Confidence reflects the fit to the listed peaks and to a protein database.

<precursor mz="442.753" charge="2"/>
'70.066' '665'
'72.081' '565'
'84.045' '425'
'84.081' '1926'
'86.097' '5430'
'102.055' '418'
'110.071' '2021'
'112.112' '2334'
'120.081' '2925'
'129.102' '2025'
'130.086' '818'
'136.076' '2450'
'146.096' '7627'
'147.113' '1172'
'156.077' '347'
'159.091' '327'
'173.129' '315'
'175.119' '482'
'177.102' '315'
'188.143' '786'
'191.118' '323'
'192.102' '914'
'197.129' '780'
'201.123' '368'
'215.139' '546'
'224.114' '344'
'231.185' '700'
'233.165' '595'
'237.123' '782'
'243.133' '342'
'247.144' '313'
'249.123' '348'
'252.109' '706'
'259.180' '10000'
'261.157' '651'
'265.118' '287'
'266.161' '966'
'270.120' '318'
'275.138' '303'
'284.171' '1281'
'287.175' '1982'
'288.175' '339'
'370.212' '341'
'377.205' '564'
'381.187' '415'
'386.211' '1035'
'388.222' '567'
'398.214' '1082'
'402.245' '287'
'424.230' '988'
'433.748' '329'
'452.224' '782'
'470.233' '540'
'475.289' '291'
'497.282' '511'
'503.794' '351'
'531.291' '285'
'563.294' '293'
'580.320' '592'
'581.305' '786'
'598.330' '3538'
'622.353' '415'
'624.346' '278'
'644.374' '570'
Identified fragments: 147.113 is y1 +K, 284.171 is y2 +H, 398.214 is y3 +N, 497.282 is y4 +V, 598.330 is y5 +T, 287.175 is b2 +[Delta:H(2)C(2)]-IF, 388.222 is b3 +T, 129.102 is y1-H2O, 130.086 is y1-NH3, 266.161 is y2-H2O, 381.187 is y3-NH3, 580.320 is y5-H2O, 581.305 is y5-NH3, 370.212 is b3-H2O, 112.112 is a1, 259.180 is a2, 433.748 is precursor-H2O(2+), 173.129 is internal-TV-CO, 201.123 is internal-TV, 224.114 is internal-NH-CO, 249.123 is internal-FT, 252.109 is internal-NH, 452.224 is internal-TVNH, 72.081 is immonium V, 84.081 is immonium K-NH3, 86.097 is immonium L/I, 110.071 is immonium H, 120.081 is immonium F
Matches:
  [Delta:H(2)C(2)]-IFTVNHK | 60%
Measured neutral mass: 883.491 Da

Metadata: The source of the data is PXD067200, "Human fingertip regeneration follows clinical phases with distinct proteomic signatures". The sample was taken from Homo sapiens. Experimental condition: material: wound fluid; clinical group: fingertip amputation wound; treatment: silicone finger cap. Digested with trypsin. Mass spectrometer used: Q Exactive HF.